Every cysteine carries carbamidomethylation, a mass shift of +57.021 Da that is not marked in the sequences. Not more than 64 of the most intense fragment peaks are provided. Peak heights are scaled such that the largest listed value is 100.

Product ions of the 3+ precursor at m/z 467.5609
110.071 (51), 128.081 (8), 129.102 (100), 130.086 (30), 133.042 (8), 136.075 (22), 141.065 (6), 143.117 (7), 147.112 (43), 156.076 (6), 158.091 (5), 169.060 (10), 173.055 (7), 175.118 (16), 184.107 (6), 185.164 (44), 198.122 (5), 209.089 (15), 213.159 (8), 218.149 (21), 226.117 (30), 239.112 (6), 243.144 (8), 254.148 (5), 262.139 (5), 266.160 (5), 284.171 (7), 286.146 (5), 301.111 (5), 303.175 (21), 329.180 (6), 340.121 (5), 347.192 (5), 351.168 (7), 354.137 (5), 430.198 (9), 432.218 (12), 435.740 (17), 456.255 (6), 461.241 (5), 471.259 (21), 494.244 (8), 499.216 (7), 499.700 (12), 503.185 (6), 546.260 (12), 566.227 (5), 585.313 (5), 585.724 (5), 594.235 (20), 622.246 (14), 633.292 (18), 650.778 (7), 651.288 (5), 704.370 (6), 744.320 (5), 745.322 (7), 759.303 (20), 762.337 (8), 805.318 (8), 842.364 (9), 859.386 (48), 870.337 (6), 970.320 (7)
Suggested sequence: EGLNKPESNEQR (near certain, 99%)
Chemical formula: C56H93N19O23
Precursor mass error: -5.9 ppm
Cleavages seen: 8 of 11
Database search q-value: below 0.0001
Source protein: Actin-related protein 8 (ACTR8, Q9H981)
Neutral mass: 1399.661 Da
Order not shown by the fragments: E1-N4
Peaks accounted for:
175.118,y1+
303.175,y2+
432.218,y3+
546.260,y4+
633.292,y5+
762.337,y6+
859.386,y7+
430.198,y7++
494.244,y8++
158.091,y1-NH3+
286.146,y2-NH3+
744.320,y6-H2O+
842.364,y7-NH3+
169.060,b2-H2O+

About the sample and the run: Derived from Homo sapiens. Experimental condition: strain: A549; material: cell lysate immunoprecipitate; extract: anti-FLAG immunoprecipitation. Proteins were subjected to digestion with trypsin. Precursors were fragmented using HCD; instrument: Orbitrap Exploris 480.